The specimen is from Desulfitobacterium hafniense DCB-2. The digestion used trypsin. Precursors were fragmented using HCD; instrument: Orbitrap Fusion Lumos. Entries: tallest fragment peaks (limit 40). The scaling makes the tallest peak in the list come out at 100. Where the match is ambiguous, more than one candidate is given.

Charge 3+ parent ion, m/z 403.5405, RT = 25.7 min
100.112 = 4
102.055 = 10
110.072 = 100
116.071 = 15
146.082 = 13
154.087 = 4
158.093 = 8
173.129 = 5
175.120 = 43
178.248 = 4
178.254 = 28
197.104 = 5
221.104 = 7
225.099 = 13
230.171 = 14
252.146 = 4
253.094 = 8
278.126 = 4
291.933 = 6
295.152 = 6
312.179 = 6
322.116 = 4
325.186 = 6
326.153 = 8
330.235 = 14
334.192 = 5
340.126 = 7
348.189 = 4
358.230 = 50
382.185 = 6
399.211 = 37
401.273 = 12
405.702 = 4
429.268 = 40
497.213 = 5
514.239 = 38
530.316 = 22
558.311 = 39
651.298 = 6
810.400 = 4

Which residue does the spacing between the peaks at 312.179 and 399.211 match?
The step is 87.032; serine (S) has residue mass 87.032 and matches it.

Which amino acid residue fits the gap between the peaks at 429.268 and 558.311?
The step is 129.043; glutamate (E) has residue mass 129.043 and matches it.

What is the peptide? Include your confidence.
[TMT6plex]-QAEHDSHR [99%]

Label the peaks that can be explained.
102.055 -> imm. E | 110.072 -> imm. H | 158.093 -> y1-NH3 | 175.120 -> y1 | 197.104 -> int. SH-CO | 225.099 -> int. SH | 230.171 -> intact tag | 253.094 -> int. HD | 295.152 -> y2-NH3 | 312.179 -> y2 | 322.116 -> int. HDS-H2O | 326.153 -> y5²⁺ | 330.235 -> a1 | 340.126 -> int. HDS | 348.189 -> b4²⁺ | 358.230 -> b1 | 382.185 -> y3-NH3 | 399.211 -> y3 | 401.273 -> a2 | 405.702 -> b5²⁺ | 429.268 -> b2 | 497.213 -> y4-NH3 | 514.239 -> y4 | 530.316 -> a3 | 558.311 -> b3 | 651.298 -> y5 | 810.400 -> b5